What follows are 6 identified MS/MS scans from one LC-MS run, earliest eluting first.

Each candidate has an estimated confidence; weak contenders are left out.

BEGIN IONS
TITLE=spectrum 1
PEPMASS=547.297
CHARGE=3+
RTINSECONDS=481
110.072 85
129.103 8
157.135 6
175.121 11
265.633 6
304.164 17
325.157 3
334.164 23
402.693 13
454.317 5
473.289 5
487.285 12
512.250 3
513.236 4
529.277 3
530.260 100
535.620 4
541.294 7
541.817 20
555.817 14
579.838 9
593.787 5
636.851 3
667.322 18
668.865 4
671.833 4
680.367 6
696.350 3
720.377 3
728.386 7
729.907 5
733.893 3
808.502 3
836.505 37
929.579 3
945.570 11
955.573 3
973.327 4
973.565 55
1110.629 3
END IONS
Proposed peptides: {"ALLRPVGEHHPEER": 0.99}
Theoretical neutral mass: 1638.8590 Da | Precursor neutral mass: 1638.869 Da
Fragment annotation: 530.260 = y(4), 110.072 = imm(H), 973.565 = b(9), 836.505 = b(8), 334.164 = y(5)++, 667.322 = y(5), 304.164 = y(2), 555.817 = b(10)++, 402.693 = y(6)++, 487.285 = b(9)++, 175.121 = y(1), 945.570 = a(9), 541.294 = precursor-H2O+++, 728.386 = y(12)++, 157.135 = a(2), 265.633 = y(4)++, 593.787 = y(10)++, 454.317 = b(4), 668.865 = b(12)++, 513.236 = y(4)-NH3, 671.833 = y(11)++, 512.250 = y(4)-H2O, 1110.629 = b(10), 325.157 = y(5)-H2O++

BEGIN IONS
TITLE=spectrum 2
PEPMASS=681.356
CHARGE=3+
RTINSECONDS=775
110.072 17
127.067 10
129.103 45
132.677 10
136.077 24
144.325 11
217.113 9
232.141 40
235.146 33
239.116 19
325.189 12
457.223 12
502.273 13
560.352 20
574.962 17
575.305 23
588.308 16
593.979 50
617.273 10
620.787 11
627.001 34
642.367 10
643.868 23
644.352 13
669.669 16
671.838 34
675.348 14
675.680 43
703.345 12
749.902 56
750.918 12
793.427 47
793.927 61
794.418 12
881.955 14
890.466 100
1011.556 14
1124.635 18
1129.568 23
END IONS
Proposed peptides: {"YVGHSPDRQEALEKVTGR": 0.90}
Theoretical neutral mass: 2041.0341 Da | Precursor neutral mass: 2041.046 Da
Fragment annotation: 890.466 = y(16)++, 793.927 = y(14)++ M+1, 749.902 = y(13)++, 593.979 = y(16)+++, 793.427 = y(14)++, 675.680 = precursor-NH3+++, 232.141 = y(2), 627.001 = y(17)+++, 235.146 = a(2), 136.077 = imm(Y), 643.868 = y(11)++, 560.352 = y(5), 110.072 = imm(H), 881.955 = y(16)-NH3++, 675.348 = precursor-H2O+++, 457.223 = b(4), 620.787 = b(11)++

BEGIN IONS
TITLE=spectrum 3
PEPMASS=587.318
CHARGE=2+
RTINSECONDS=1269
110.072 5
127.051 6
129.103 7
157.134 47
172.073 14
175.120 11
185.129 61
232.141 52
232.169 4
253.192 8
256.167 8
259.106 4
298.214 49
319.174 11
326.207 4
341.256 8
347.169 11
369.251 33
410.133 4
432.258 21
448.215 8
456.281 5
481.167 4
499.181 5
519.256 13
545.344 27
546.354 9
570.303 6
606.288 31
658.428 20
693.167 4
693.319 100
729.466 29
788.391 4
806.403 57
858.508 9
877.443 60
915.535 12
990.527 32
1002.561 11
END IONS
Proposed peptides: {"GNSGEALLLSGR": 0.99}
Theoretical neutral mass: 1172.6149 Da | Precursor neutral mass: 1172.621 Da
Fragment annotation: 232.141 = y(2), 298.214 = internal-ALL, 729.466 = y(7), 545.344 = y(5), 432.258 = y(4), 658.428 = y(6), 172.073 = b(2), 915.535 = y(9), 1002.561 = y(10), 175.120 = y(1), 319.174 = y(3), 858.508 = y(8), 499.181 = b(6)-NH3, 259.106 = b(3)

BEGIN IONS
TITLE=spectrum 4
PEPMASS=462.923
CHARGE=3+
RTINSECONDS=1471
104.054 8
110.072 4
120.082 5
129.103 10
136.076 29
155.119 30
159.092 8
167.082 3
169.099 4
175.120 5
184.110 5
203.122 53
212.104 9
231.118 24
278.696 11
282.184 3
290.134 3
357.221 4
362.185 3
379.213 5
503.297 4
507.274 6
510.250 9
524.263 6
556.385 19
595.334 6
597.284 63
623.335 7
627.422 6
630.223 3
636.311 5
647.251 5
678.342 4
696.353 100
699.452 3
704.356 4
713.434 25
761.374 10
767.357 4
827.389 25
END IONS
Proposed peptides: {"WMAEELAPALKK": 0.90}
Theoretical neutral mass: 1385.7377 Da | Precursor neutral mass: 1385.747 Da
Fragment annotation: 556.385 = y(5), 278.696 = y(5)++, 129.103 = y(1)-H2O, 159.092 = imm(W), 104.054 = imm(M), 627.422 = y(6), 647.251 = b(5), 290.134 = a(2)
Further peaks fit a co-eluting peptide: VMVSMFGR, 2+, precursor 463.74. Ions: 175.120 = y(1), 231.118 = b(2), 510.250 = y(4), 597.284 = y(5), 696.353 = y(6), 827.389 = y(7)

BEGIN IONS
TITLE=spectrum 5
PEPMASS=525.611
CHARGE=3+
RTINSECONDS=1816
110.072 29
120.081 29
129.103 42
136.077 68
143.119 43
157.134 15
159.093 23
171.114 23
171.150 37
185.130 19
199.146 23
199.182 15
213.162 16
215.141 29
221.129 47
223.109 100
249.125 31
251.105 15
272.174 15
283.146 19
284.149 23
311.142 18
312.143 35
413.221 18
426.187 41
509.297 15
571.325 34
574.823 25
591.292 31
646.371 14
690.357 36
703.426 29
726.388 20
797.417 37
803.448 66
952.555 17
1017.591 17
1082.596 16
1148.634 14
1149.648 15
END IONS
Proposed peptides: {"SYEITALAEALHEK": 0.90}
Theoretical neutral mass: 1573.7988 Da | Precursor neutral mass: 1573.811 Da
Fragment annotation: 223.109 = a(2), 136.077 = imm(Y), 129.103 = y(1)-H2O, 797.417 = y(7), 110.072 = imm(H), 726.388 = y(6), 413.221 = y(3), 1082.596 = y(10), 251.105 = b(2)

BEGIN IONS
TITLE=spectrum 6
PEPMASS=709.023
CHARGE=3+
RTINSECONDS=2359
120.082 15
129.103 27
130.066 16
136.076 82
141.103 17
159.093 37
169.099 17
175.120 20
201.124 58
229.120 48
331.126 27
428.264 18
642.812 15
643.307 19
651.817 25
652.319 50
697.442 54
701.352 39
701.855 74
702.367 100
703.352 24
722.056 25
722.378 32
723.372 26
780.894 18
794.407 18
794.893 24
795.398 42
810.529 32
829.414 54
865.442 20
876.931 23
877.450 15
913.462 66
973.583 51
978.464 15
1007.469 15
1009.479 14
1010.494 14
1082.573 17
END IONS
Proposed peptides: {"DLAPAPDTWLVAWGDADRR": 0.90}
Theoretical neutral mass: 2124.0389 Da | Precursor neutral mass: 2124.047 Da
Fragment annotation: 913.462 = y(16)++, 201.124 = a(2), 829.414 = y(14)++, 229.120 = b(2), 159.093 = imm(W), 723.372 = y(12)++, 703.352 = precursor-NH3+++, 175.120 = y(1), 780.894 = y(13)++
Further peaks fit a co-eluting peptide: TGGDIYIGIVGPVR, 2+, precursor 708.91. Ions: 331.126 = b(4), 428.264 = y(4), 697.442 = y(7), 810.529 = y(8)

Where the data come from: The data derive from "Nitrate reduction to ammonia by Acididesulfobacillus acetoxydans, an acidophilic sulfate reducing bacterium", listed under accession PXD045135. The sample material stems from Acididesulfobacillus acetoxydans. Recorded for this sample: strain: DSM 29876; material: cells; medium: anoxic basal medium with glycerol and yeast extract; time: mid-exponential phase; treatment: nitrate as electron acceptor (20 mM nitrate). For digestion, trypsin was used. The mass spectrometer used was Orbitrap Exploris 480, with HCD as the fragmentation method.